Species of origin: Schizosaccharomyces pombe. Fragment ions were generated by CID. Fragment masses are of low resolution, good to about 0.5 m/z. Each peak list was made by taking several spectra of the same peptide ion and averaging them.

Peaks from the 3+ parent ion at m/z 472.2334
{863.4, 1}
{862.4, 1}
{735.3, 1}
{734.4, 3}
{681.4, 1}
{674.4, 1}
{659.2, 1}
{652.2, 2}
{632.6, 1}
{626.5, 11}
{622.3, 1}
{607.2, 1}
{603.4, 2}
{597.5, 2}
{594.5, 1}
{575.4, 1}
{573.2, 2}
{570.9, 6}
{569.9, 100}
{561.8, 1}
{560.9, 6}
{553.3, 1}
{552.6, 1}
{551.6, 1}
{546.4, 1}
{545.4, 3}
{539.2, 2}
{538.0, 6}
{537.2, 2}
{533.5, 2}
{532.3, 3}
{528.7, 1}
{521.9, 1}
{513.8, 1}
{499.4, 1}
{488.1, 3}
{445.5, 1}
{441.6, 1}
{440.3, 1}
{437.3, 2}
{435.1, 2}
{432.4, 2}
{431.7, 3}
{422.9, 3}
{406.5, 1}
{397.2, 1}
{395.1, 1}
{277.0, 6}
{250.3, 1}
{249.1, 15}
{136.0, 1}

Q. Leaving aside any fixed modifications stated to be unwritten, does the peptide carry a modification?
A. Yes, this peptide has oxidation on M9.

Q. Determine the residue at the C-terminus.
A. Residue: lysine (K).

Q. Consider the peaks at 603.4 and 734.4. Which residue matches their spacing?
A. Gap of 131.0 observed, consistent with residue mass 131.0 for methionine (M).

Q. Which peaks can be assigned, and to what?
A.
ion	m/z
y4	532.3
y5 +A	603.4
y6 +M	734.4
y7^2 +Q	431.7
y9^2 +YL	569.9
y10^2 +L	626.5
y7-18^2	422.9
y9-18^2	560.9
a2	249.1
y6 isotope	735.3

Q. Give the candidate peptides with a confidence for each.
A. YLYLQMATM[+15.9949]HK - very likely; alternatively YLYLQM[+15.9949]ATMHK - long shot
Localization is not certain.

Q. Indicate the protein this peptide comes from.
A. Histidinol-phosphate aminotransferase (his3, P36605), residues 330 to 340.

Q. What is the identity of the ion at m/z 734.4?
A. The peak at m/z 734.4 belongs to y6, i.e. the last 6 residues (MATMHK), charge 1+.